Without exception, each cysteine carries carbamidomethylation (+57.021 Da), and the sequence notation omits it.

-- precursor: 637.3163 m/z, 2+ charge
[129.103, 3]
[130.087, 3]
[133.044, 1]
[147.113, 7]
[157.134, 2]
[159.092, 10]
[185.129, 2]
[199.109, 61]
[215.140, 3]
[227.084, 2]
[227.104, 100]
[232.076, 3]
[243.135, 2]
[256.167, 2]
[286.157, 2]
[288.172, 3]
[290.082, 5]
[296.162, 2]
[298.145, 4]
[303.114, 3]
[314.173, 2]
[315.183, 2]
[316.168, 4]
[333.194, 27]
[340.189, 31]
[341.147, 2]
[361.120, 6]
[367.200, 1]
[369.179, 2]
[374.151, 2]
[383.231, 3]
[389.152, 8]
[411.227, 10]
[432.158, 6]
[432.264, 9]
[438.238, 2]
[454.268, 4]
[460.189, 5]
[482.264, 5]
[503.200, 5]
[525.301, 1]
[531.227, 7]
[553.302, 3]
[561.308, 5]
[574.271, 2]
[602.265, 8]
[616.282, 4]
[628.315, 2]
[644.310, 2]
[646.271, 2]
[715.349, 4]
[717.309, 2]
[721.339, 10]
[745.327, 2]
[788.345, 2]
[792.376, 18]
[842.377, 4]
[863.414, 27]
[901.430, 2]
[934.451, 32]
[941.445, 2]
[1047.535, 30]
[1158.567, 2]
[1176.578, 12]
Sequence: PELAAACEVWK, 0.99
Modified residues: only the fixed ones
Molecular formula: C57H88N14O17S
Precursor error: +0.6 ppm
Intensity explained: 89%
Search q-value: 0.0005
Protein match: Ribulose bisphosphate carboxylase large chain (rbcL, O03042)
Protein positions: 453-463
Observed mass: 1272.618 Da
Order not fixed by the main ion series: none
Interpreted peaks:
- 129.103: y1-H2O
- 130.087: y1-NH3
- 133.044: immonium C(cam)
- 147.113: y1
- 157.134: int LA-CO
- 159.092: immonium W
- 185.129: int LA
- 199.109: a2
- 215.140: int EL-CO
- 227.104: b2
- 232.076: int AC
- 243.135: int EL
- 256.167: int LAA
- 286.157: int VW
- 290.082: int CE
- 296.162: int ELA-H2O
- 303.114: int AAC
- 314.173: int ELA
- 315.183: y2-H2O
- 316.168: y2-NH3
- 333.194: y2
- 340.189: b3
- 361.120: int ACE
- 374.151: int AAAC
- 383.231: a4
- 389.152: int CEV
- 411.227: b4
- 432.158: int AACE
- 432.264: y3
- 454.268: a5
- 460.189: int ACEV
- 482.264: b5
- 553.302: b6
- 561.308: y4
- 628.315: precursor-H2O 2+
- 721.339: y5
- 792.376: y6
- 842.377: b8
- 863.414: y7
- 934.451: y8
- 941.445: b9
- 1047.535: y9
- 1158.567: y10-H2O
- 1176.578: y10

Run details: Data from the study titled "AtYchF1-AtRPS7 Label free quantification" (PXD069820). Taxonomy: Arabidopsis thaliana. Sample conditions: material: whole seedlings; time: 11 days old. The digestion used trypsin. Acquisition: HCD on Orbitrap Fusion Lumos.